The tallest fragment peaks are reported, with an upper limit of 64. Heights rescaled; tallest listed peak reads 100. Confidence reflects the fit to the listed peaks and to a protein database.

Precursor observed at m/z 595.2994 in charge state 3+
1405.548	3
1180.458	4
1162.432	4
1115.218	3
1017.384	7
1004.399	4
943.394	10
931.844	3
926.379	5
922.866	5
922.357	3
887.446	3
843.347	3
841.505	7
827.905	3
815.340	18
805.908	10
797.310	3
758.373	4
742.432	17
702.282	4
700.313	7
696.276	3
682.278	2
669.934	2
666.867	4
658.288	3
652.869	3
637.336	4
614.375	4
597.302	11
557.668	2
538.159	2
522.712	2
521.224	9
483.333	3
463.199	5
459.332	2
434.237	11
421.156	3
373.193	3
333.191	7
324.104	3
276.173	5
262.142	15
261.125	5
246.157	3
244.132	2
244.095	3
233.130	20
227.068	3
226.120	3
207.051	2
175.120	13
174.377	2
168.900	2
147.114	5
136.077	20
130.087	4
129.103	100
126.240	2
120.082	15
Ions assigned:
| m/z | ion |
|---|---|
| 175.120 | y1 |
| 246.157 | y2 |
| 333.191 | y3 |
| 434.237 | y4 |
| 597.302 | y5 |
| 700.313 | y6 |
| 815.340 | y7 |
| 943.394 | y8 |
| 483.333 | b4 |
| 614.375 | b5 |
| 742.432 | b7 |
| 841.505 | b8 |
| 926.379 | y8-NH3 |
| 463.199 | y8-H2O^2 |
| 373.193 | internal-LQM |
| 136.077 | imm. Y |
Best match: KLLQMAGVQDCYTSAR [firm]
Precursor error: +0.4 ppm; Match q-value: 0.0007; Protein match: Small ribosomal subunit protein uS5 (LOC113507345, A0A7E5WYR8); Organism: Trichoplusia ni; Order taken from the database: K1-Q4, A6-G7

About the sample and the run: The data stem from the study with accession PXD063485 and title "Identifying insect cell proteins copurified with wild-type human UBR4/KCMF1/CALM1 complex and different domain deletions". Sample species: Trichoplusia ni. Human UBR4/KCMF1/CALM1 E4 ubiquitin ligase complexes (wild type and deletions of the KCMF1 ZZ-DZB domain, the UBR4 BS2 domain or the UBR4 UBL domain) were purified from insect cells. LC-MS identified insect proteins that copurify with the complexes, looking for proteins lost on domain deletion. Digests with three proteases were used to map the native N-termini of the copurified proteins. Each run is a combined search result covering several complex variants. Sample details: strain: High Five cells; material: purified recombinant human UBR4/KCMF1/CALM1 complex with copurified insect proteins; extract: HisTrap affinity and size-exclusion purification. enzyme=trypsin. Mass spectrometer: Orbitrap Exploris 480. Fragmentation method: HCD.